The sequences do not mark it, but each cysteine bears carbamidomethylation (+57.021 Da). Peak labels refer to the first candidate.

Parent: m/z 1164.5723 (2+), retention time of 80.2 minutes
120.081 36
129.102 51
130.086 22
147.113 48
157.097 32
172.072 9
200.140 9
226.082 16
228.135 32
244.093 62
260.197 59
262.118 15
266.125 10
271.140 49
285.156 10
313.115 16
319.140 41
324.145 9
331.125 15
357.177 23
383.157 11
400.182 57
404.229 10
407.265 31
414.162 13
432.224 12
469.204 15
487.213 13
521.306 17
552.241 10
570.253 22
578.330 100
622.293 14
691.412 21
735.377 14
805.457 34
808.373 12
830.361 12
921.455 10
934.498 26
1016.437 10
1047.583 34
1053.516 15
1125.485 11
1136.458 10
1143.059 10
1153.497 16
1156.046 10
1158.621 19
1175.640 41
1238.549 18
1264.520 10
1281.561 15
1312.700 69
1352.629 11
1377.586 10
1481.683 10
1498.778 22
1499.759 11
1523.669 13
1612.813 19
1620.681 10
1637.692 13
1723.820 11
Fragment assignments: immonium F 120.081, a1 129.102, y1-NH3 130.086, y1 147.113, b1 157.097, int(GN) 172.072, int(NI-CO) 200.140, int(NE-H2O) 226.082, int(NI) 228.135, int(NE) 244.093, y2 260.197, int(NF) 262.118, int(HQ) 266.125, b2 271.140, int(NIG) 285.156, int(NES-H2O) 313.115, int(GNF) 319.140, int(WH) 324.145, int(NES) 331.125, int(LEN) 357.177, b3-NH3 383.157, b3 400.182, y3 407.265, int(IGNF) 432.224, b4-H2O 469.204, b4 487.213, y4 521.306, b5-H2O 570.253, y5 578.330, y6 691.412, y7 805.457, b7 830.361, y8 934.498, b8 1016.437, y9 1047.583, b9 1153.497, prec-NH3²⁺ 1156.046, y10-NH3 1158.621, y10 1175.640, b10-NH3 1264.520, b10 1281.561, y11 1312.700, y12 1498.778, y13 1612.813
Putative peptide: [+43.0058]-INESTQNWHQLENIGNFIK (firm, 99%)
Formula: C102H154N30O33
Monoisotopic mass: 2327.1295 Da
Precursor error: +0.3 ppm
Bonds covered: 17 of 18
Protein: Calponin-1 (CNN1, P51911)
Protein positions: 75-93
Neutral mass: 2327.130 Da

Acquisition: Sample origin: Homo sapiens. The peptides come from proteins digested with trypsin. Fragmented using HCD.